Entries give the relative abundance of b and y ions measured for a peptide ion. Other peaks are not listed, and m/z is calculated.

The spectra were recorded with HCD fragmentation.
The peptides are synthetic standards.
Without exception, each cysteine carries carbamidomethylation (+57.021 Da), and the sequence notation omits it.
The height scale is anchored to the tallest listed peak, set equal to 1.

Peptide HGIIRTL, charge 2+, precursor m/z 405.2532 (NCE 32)
132.102,0.040(y1)  195.088,0.220(b2)  233.150,0.030(y2)  289.182,0.050(b5 2+)  308.172,0.060(b3)  339.706,0.030(b6 2+)  389.251,0.040(y3)  421.256,0.030(b4)
502.335,0.130(y4)  615.419,0.180(y5)  672.440,1.000(y6)

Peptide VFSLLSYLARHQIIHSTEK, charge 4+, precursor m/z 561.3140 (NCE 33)
147.113,0.170(y1)  247.144,0.250(b2)  334.176,0.080(b3)  377.203,0.050(y3)  464.235,0.160(y4)  532.627,0.050(y13 3+)  546.793,0.040(y9 2+)  561.637,0.220(y14 3+)
593.674,0.050(b15 3+)  599.332,0.240(y15 3+)  601.294,0.170(y5)  624.844,0.060(y10 2+)  637.027,0.090(y16 3+)  660.363,0.260(y11 2+)  666.037,0.140(y17 3+)  699.381,0.030(b18 3+)
708.393,0.120(b12 2+)  714.378,0.160(y6)  716.905,0.290(y12 2+)  798.436,0.360(y13 2+)  827.462,0.050(y7)  841.952,1.000(y14 2+)  898.494,0.660(y15 2+)  955.036,0.080(y16 2+)
955.521,0.150(y8)  998.552,0.080(y17 2+)

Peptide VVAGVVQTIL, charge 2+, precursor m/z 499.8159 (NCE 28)
132.102,0.911(y1)  199.144,1.000(b2)  245.186,0.433(y2)  270.181,0.104(b3)  327.203,0.642(b4)  346.234,0.060(y3)  426.271,0.612(b5)  525.340,0.358(b6)
653.398,0.358(b7)  754.446,0.776(b8)  867.530,0.075(b9)

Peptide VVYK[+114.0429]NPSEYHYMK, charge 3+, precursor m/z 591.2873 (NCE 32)
147.113,0.280(y1)  199.144,0.290(b2)  278.153,0.100(y2)  441.217,0.220(y3)  527.737,0.150(y8 2+)  578.276,0.180(y4)  584.758,0.040(y9 2+)  666.323,0.100(b10 2+)
705.827,0.080(y10 2+)  741.339,0.200(y5)  787.359,0.230(y11 2+)  870.381,0.160(y6)  957.413,0.190(y7)  1054.466,1.000(y8)  1168.509,0.460(y9)  1410.647,0.040(y10)

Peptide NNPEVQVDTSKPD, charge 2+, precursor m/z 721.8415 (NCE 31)
229.093,0.570(b2)  231.098,0.910(y2)  359.193,0.140(y3)  455.188,0.100(b4)  547.272,0.120(y5)  554.257,0.090(b5)  607.799,1.000(y11 2+)  662.299,0.350(y6)
664.820,0.060(y12 2+)  761.368,0.210(y7)  889.426,0.330(y8)  988.495,0.230(y9)  1214.590,0.680(y11)

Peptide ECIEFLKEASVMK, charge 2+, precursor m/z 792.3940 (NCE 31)
147.113,0.474(y1)  278.153,0.790(y2)  290.081,1.000(b2)  377.222,0.105(y3)  403.165,0.368(b3)  464.254,0.211(y4)  526.794,0.105(y9 2+)  532.207,0.211(b4)
535.291,0.263(y5)  591.315,0.105(y10 2+)  647.857,0.263(y11 2+)  664.333,0.421(y6)  679.276,0.158(b5)  727.873,0.316(y12 2+)  905.512,0.526(y8)  1049.497,0.105(b8)
1052.581,0.684(y9)  1120.534,0.105(b9)  1181.623,0.737(y10)  1207.566,0.105(b10)  1294.708,0.368(y11)  1306.635,0.105(b11)

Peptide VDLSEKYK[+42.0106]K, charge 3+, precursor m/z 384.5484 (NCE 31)
147.113,0.210(y1)  215.103,0.150(b2)  304.692,0.080(y4 2+)  317.218,0.580(y2)  369.213,0.060(y5 2+)  412.729,0.780(y6 2+)  469.271,0.380(y7 2+)  480.282,0.680(y3)
526.785,0.430(y8 2+)  608.377,0.500(y4)  737.419,0.300(y5)  824.451,1.000(y6)

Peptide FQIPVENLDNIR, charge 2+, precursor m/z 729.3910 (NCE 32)
175.119,0.030(y1)  276.134,1.000(b2)  389.218,0.070(b3)  402.246,0.090(y3)  517.273,0.030(y4)  535.285,0.170(y9 2+)  591.828,0.050(y10 2+)  630.357,0.020(y5)
744.400,0.070(y6)  873.442,0.100(y7)  972.511,0.050(y8)  1069.564,0.920(y9)  1182.648,0.110(y10)

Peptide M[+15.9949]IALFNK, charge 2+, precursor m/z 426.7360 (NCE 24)
147.113,0.080(y1)  261.127,0.230(b2)  261.156,0.170(y2)  332.164,0.180(b3)  408.224,0.250(y3)  445.248,0.040(b4)  521.308,0.230(y4)  592.345,1.000(y5)
705.429,0.110(y6)

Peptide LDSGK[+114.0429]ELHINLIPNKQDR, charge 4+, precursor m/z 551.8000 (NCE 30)
175.119,0.160(y1)  229.118,0.280(b2)  316.150,0.030(b3)  379.201,0.370(y6 2+)  418.204,0.060(y3)  435.743,0.050(y7 2+)  497.751,0.060(b8 2+)  546.299,0.070(y4)
549.307,0.040(y9 2+)  554.293,0.130(b9 2+)  596.332,0.040(b15 3+)  605.849,0.060(y10 2+)  611.315,0.230(b10 2+)  630.350,0.100(y15 3+)  659.361,0.370(y16 3+)  660.342,0.110(y5)
667.857,0.110(b11 2+)  674.378,0.070(y11 2+)  697.703,0.320(y17 3+)  730.920,0.060(y12 2+)  757.395,1.000(y6)  795.442,0.110(y13 2+)  857.436,0.040(b7)  870.479,0.060(y7)
945.021,0.050(y15 2+)  1107.579,0.060(b9)  1221.622,0.040(b10)  1334.706,0.030(b11)

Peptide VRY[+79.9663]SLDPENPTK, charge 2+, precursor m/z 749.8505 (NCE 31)
147.113,0.050(y1)  248.160,0.040(y2)  256.177,0.010(b2)  345.213,0.330(y3)  459.256,0.130(y4)  520.726,0.010(b8 2+)  577.748,0.030(b9 2+)  588.299,0.010(y5)
685.352,0.510(y6)  699.323,0.030(b5)  700.316,0.010(y11 2+)  800.378,0.020(y7)  814.349,1.000(b6)  1040.445,0.140(b8)  1154.488,0.270(b9)